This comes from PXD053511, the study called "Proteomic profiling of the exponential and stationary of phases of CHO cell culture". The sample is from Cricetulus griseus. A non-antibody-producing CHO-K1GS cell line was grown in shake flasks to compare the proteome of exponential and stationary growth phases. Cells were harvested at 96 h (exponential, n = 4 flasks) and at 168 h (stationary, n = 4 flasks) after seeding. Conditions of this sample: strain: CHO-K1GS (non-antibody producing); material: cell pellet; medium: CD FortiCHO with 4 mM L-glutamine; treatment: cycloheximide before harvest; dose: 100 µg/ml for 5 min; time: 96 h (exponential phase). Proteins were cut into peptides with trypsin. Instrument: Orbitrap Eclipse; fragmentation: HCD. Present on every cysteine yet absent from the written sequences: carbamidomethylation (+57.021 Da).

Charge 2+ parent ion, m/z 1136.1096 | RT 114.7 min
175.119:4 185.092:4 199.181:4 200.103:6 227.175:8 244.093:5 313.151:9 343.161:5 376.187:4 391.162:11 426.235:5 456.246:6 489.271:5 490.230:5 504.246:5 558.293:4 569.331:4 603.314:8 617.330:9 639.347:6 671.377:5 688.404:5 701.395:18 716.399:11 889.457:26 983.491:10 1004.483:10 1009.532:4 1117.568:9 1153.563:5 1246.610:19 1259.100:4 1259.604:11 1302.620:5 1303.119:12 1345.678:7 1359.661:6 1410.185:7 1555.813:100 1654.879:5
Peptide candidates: {"LLFDQVPLVEIDGMPLTQSR": 0.99}
Precursor error: +2.9 ppm | Bond coverage: 11 of 19 | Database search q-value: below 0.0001 | Measured neutral mass: 2270.205 Da
Labelled peaks: y14 at 1555.813 | y8 at 889.457 | y11 at 1246.610 | y6 at 701.395 | b6 at 716.399 | internal FDQ at 391.162 | y9 at 1004.483 | y10 at 1117.568 | b5 at 617.330 | b2 at 227.175 | y12 at 1345.678 | internal DQV at 343.161 | internal FDQV at 490.230 | internal LFDQ at 504.246 | b4 at 489.271 | y15 at 1654.879 | internal DQ at 244.093 | a6 at 688.404 | a2 at 199.181 | internal LFD at 376.187 | y1 at 175.119